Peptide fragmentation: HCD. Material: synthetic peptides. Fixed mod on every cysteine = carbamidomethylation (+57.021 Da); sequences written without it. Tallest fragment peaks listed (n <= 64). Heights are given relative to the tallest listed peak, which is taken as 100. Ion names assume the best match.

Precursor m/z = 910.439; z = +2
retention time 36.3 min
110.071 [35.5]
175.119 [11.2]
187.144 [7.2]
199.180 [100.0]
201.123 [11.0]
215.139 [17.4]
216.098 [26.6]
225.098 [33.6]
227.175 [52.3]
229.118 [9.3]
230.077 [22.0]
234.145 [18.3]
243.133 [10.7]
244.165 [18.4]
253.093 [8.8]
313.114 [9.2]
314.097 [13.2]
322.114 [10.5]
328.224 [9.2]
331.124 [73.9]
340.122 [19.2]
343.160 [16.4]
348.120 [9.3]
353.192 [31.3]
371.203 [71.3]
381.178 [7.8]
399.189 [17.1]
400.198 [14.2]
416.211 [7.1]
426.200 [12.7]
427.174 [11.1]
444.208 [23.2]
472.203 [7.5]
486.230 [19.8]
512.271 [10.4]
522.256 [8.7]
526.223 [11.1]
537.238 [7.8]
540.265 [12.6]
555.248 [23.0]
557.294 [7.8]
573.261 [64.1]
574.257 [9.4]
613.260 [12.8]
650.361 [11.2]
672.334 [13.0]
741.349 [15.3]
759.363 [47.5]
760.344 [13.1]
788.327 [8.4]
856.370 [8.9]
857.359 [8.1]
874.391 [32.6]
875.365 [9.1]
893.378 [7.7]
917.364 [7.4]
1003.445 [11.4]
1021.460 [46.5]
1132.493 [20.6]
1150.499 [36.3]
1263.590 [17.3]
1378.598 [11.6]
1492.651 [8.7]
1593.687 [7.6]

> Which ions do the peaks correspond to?
234.145 = y2 +SK, 371.203 = y3 +H, 486.230 = y4 +D, 573.261 = y5 +S, 672.334 = y6 +V, 759.363 = y7 +S, 874.391 = y8 +D, 1021.460 = y9 +F, 1150.499 = y10 +E, 1263.590 = y11 +L, 1378.598 = y12 +D, 1492.651 = y13 +N, 1593.687 = y14 +T, 227.175 = b2 +IL, 328.224 = b3 +T, 557.294 = b5 +ND, 353.192 = y3-H2O, 555.248 = y5-H2O, 741.349 = y7-H2O, 856.370 = y8-H2O, 857.359 = y8-NH3, 1003.445 = y9-H2O, 1132.493 = y10-H2O, 540.265 = b5-NH3, 199.180 = a2, 187.144 = internal LT-CO, 201.123 = internal DL-CO, 215.139 = internal LT, 216.098 = internal TN, 225.098 = internal HS, 229.118 = internal DL, 230.077 = internal ND, 243.133 = internal LE, 253.093 = internal DH, 313.114 = internal TND-H2O, 322.114 = internal SDH-H2O, 331.124 = internal TND, 340.122 = internal SDH, 343.160 = internal NDL, 444.208 = internal LTND, 472.203 = internal NDLE, 110.071 = imm. H

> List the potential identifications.
ILTNDLEFDSVSDHSK
Reliability: 99%

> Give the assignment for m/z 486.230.
m/z 486.230 = y4; the last 4 residues (DHSK), charge 1+.

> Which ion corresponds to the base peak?
What appears at m/z 199.180 is a2, namely the first 2 residues (IL), charge 1+, minus CO.